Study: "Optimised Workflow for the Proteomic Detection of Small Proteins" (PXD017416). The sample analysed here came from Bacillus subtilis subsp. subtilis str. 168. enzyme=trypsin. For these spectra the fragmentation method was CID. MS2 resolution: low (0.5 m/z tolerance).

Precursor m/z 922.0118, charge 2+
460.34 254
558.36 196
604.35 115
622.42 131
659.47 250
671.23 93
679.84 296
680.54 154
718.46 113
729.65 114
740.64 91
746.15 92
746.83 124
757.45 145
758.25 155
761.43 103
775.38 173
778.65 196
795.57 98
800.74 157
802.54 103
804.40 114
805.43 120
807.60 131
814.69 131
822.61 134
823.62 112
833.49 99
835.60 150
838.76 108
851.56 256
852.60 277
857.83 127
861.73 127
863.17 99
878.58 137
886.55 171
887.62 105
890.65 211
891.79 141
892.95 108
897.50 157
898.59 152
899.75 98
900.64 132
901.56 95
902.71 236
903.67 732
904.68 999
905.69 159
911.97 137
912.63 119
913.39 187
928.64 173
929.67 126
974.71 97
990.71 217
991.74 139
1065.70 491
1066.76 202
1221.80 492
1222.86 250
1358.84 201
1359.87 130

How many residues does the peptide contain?
Its length is 17 residues.

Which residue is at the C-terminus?
Arginine, written R.

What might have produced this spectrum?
{"NTLGVHGVHPLTVETLR": 0.99}

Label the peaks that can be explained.
y6+ 718.46
y8+ 928.64
y9+ 1065.70
y11+ 1221.80
y12+ 1358.84
y13++ 729.65
y14++ 758.25
b6+ 622.42
b6-H2O+ 604.35
b8-NH3+ 761.43
b9-H2O+ 897.50
b8+ or b15++ 778.65
prec-H2O++ 913.39
y8+ isotope 929.67
y9+ isotope 1066.76
y11+ isotope 1222.86
y12+ isotope 1359.87

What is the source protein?
Hydroxymethylpyrimidine/phosphomethylpyrimidine kinase (thiD, O31620), residues 45 to 61.

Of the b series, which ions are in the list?
b6.